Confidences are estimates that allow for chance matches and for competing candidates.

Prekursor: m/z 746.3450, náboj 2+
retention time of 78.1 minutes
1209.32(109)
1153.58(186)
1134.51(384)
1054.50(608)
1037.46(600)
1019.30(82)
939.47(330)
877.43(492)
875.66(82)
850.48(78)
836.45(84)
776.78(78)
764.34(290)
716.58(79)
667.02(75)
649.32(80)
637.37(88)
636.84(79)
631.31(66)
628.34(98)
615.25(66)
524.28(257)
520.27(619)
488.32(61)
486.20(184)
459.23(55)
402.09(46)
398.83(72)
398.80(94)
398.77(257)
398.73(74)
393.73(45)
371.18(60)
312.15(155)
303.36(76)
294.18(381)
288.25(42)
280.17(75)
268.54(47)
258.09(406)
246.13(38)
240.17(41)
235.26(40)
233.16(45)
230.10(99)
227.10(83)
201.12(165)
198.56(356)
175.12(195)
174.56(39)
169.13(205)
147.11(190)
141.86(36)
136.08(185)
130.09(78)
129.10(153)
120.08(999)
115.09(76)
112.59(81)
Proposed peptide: (pyro)-QVFPC(cam)LDEPEFK - 99%
Modified residues: cyclisation to pyroglutamate on the N-terminus and carbamidomethylation on C5 | Precursor error: +0.2 ppm | Bond coverage: 8 of 11 | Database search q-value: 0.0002 | Protein's organism: Schistosoma mansoni | Precursor neutral mass: 1490.675 Da | Residues whose order the peaks leave open: Q1-F3, P9-E10
Interpreted peaks: 120.08 imm(F); 129.10 y1-H2O; 130.09 y1-NH3; 147.11 y1; 227.10 internal EP; 230.10 internal PC(cam)-CO; 258.09 internal PC(cam); 294.18 y2; 371.18 internal PC(cam)L; 486.20 internal PC(cam)LD; 520.27 y4; 615.25 b5; 631.31 y5-H2O; 649.32 y5; 764.34 y6; 877.43 y7; 1037.46 y8; 1134.51 y9
Looks chimeric with: QLPVDGNMITFTR (2+), giving 175.12 y1; 524.28 y4; 637.37 y5; 939.47 y8; 1054.50 y9

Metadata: The sample comes from Schistosoma mansoni. Sample details: material: esophageal fragment of adult worm; time: adult, 45 days after mouse infection. The protein sample was treated with trypsin for digestion. The instrument in this experiment was Q Exactive HF.